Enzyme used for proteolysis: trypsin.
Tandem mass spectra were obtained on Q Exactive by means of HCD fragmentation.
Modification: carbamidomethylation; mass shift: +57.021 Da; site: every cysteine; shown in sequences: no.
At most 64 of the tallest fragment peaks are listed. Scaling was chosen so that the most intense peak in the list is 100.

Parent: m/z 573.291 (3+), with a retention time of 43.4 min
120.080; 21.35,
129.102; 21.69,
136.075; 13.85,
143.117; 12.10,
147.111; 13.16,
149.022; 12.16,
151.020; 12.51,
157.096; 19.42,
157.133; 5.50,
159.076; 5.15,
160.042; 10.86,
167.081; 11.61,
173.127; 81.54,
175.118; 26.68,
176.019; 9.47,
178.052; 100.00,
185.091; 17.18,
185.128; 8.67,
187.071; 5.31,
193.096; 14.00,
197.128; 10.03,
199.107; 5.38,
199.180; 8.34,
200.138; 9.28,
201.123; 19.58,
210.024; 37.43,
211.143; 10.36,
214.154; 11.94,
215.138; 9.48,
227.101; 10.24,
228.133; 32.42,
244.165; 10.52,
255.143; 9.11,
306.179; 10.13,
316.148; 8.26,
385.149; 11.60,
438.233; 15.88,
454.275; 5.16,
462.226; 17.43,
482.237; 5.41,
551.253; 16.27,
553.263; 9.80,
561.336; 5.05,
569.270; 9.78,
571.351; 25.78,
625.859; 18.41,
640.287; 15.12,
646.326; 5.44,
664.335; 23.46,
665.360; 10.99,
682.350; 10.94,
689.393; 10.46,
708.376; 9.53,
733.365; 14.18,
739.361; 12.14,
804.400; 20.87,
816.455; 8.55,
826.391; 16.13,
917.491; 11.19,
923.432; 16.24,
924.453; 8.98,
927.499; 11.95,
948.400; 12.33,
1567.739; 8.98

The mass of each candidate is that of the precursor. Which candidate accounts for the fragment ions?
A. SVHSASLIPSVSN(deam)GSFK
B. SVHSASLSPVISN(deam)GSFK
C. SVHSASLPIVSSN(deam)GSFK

SVHSASLIPSVSN(deam)GSFK, labeled A. How many b and y ions does each candidate match? 11 for A, 7 for B and 8 for C.

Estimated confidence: near certain, 99%
Peak labels: 147.111 y1 | 438.233 y4 | 553.263 y5 | 640.287 y6 | 739.361 y7 | 826.391 y8 | 923.432 y9 | 462.226 y9(2+) | 482.237 b5 | 569.270 b6 | 682.350 b7 | 129.102 y1-H2O | 551.253 b6-H2O | 664.335 b7-H2O | 120.080 Imm-F